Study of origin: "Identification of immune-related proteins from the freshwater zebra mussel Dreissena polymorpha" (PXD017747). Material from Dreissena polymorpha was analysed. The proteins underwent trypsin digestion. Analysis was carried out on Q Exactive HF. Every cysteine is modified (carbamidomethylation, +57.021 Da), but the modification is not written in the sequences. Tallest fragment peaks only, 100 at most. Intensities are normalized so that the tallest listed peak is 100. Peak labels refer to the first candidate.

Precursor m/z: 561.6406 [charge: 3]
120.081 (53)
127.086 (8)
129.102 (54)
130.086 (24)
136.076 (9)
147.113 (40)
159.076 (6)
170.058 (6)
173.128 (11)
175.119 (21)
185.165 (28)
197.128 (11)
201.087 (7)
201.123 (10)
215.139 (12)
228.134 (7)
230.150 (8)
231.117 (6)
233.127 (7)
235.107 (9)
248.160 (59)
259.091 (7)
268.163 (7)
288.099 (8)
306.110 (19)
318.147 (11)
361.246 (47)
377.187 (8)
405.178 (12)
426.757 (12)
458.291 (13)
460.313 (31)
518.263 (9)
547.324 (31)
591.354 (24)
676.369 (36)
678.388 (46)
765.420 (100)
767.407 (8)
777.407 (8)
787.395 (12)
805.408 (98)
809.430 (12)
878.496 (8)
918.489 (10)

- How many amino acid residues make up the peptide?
  The peptide has 15 residues.

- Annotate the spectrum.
  immonium F (120.081), y1-H2O (129.102), y1-NH3 (130.086), y1 (147.113), int SA (159.076), int IS-CO (173.128), int LT-H2O (197.128), int AE (201.087), int IS (201.123), int LT (215.139), y2-H2O (230.150), int MV (231.117), int FS (235.107), y2 (248.160), int EE (259.091), int SSM-H2O (288.099), int SSM (306.110), int SMV (318.147), y3 (361.246), int SSMV (405.178), y4 (460.313), b5 (547.324), y5 (591.354), b6 (676.369), y6 (678.388), y7 (765.420), b7-H2O (787.395), b7 (805.408), y8 (878.496), b8 (918.489)

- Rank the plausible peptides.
  KLFSAEEISSMVLTK, almost certain, 99%

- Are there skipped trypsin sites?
  1, namely after K1.

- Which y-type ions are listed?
  y1, y2, y3, y4, y5, y6, y7 and y8.